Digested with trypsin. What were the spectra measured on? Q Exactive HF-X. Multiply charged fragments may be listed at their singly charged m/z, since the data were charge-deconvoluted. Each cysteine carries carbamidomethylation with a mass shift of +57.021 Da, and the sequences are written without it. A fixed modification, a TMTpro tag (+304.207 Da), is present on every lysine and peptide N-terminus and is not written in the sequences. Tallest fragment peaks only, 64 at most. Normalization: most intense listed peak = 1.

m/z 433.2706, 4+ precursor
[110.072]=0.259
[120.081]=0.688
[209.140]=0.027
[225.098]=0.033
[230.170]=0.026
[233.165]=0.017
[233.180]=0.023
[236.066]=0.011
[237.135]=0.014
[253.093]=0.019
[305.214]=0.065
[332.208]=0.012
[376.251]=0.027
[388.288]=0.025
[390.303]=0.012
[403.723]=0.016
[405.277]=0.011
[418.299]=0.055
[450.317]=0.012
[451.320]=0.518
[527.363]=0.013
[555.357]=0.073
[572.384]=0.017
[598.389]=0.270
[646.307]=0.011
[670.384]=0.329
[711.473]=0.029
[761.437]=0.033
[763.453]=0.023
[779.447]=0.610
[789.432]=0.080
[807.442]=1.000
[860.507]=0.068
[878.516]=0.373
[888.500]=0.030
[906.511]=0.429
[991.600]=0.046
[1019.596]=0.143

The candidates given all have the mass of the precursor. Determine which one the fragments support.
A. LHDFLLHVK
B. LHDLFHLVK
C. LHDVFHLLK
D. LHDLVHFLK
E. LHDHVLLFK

The answer is E.

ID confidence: 99%
Ion assignments:
110.072,immonium H
120.081,immonium F
209.140,internal HV-CO
225.098,internal HD-CO
237.135,internal HV
253.093,internal HD
305.214,whole tag
390.303,a1+
418.299,b1+
451.320,y1+
527.363,a2+
555.357,b2+
598.389,y2+
670.384,b3+
711.473,y3+
779.447,a4+
789.432,b4-H2O+
807.442,b4+
878.516,a5+
888.500,b5-H2O+
906.511,b5+
991.600,a6+
1019.596,b6+